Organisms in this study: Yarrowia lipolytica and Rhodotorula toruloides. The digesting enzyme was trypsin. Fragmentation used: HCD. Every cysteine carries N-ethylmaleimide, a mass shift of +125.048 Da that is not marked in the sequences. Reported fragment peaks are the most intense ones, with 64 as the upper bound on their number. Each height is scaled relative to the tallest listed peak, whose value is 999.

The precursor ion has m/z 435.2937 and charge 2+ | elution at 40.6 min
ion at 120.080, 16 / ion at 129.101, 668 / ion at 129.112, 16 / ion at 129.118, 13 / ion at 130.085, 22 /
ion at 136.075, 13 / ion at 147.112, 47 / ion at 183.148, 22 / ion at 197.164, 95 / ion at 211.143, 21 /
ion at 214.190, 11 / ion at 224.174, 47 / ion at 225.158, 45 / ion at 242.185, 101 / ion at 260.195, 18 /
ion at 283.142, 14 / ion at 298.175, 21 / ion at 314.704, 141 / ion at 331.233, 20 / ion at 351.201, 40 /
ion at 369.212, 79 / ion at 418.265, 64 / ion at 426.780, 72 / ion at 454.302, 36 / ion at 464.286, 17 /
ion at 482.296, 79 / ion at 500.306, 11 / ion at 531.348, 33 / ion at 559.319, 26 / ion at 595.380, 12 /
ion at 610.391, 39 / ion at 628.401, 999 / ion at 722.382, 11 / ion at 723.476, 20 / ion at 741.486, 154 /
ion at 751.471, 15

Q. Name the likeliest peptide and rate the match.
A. KLPLSALK, secure, 99%

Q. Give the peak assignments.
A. 628.401 (y6); 129.101 (y1-H2O); 741.486 (y7); 314.704 (y6++); 242.185 (b2); 369.212 (internal-PLSA); 482.296 (internal-PLSAL); 426.780 (precursor-NH3++); 418.265 (y4); 224.174 (b2-H2O); 147.112 (y1); 225.158 (b2-NH3); 610.391 (b6); 531.348 (y5); 183.148 (internal-LP-CO); 130.085 (y1-NH3); 211.143 (internal-LP); 298.175 (internal-PLS); 331.233 (y3); 723.476 (b7); 260.195 (y2); 214.190 (a2)

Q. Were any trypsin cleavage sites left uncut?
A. The peptide has 1, after K1.

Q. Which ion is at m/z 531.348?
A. The ion y5 gives the peak at m/z 531.348; it corresponds to the last 5 residues (LSALK), charge 1+.

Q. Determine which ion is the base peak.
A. m/z 628.401 = y6; the last 6 residues (PLSALK), charge 1+.

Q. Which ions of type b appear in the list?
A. b2, b6 and b7.